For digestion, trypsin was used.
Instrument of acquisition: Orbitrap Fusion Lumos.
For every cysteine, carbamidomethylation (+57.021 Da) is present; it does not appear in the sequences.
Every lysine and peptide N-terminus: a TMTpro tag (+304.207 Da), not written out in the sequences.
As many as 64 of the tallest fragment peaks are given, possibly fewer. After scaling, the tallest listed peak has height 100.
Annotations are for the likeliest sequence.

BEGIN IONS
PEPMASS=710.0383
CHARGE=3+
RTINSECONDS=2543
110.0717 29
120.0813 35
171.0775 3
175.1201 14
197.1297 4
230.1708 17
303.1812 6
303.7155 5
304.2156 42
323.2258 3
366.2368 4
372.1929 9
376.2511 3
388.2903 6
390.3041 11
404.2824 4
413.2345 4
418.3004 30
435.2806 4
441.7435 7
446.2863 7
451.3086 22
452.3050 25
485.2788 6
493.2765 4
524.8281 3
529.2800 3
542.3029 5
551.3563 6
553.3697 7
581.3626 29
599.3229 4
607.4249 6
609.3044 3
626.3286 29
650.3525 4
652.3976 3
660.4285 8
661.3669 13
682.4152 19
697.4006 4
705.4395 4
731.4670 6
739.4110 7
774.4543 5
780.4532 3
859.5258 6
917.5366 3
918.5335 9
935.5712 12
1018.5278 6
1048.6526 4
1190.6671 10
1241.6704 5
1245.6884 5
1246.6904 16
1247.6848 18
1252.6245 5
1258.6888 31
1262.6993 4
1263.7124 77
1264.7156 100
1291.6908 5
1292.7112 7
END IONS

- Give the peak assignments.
  y1+ = 175.1201 | y2+ = 303.1812 | y4+ = 529.2800 | y5+ = 626.3286 | y6+ = 739.4110 | b2+ = 493.2765 | b4+ = 661.3669 | b5+ = 774.4543 | b7+ = 1018.5278 | b9+ = 1252.6245 | y5-NH3+ = 609.3044 | imm. H = 110.0717 | imm. F = 120.0813

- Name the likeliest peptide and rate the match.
  MGPALEDFSHLPPEQR (confidence 0.99)